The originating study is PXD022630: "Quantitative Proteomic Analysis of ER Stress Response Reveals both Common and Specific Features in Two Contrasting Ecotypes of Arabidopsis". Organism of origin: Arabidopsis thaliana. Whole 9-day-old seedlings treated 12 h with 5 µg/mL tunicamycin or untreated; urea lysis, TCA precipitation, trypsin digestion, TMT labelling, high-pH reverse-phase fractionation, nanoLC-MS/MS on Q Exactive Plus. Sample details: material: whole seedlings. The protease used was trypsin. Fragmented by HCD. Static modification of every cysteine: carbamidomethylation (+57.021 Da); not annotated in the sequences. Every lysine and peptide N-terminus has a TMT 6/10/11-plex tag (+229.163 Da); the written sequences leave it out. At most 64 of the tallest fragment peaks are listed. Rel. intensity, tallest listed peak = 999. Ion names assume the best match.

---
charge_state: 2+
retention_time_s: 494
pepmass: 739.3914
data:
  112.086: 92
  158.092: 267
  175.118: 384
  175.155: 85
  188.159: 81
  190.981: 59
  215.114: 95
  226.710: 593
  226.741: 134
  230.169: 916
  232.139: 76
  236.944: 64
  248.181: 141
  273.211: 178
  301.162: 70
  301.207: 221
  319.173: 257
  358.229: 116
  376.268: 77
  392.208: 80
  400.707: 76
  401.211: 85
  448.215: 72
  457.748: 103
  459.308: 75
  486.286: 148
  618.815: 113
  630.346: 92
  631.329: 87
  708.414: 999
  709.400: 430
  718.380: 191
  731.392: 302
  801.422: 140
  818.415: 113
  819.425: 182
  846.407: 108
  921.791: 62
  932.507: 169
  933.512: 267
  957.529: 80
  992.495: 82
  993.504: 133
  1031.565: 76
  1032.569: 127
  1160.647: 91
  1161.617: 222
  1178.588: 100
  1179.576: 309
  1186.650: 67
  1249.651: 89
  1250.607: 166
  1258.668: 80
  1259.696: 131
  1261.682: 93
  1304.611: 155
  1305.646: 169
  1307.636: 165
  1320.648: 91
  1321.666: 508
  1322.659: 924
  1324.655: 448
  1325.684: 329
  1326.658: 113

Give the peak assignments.
175.12 y1 +R; 232.14 y2 +G; 319.17 y3 +S; 448.22 y4 +E; 992.50 y10; 301.21 b1 +A; 358.23 b2 +G; 486.29 b3 +Q; 630.35 b5 +GS; 818.42 b7 +ST; 158.09 y1-NH3; 215.11 y2-NH3; 301.16 y3-H2O; 273.21 a1; 112.09 imm(R-NH3); 230.17 tag ion

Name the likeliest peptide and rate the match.
AGQGSSTLVESGR - 0.99

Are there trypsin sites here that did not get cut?
No missed sites.

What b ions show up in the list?
b1, b2, b3, b5 and b7.

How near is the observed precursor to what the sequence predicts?
A theoretical m/z of 739.3940 puts the error at -3.6 ppm.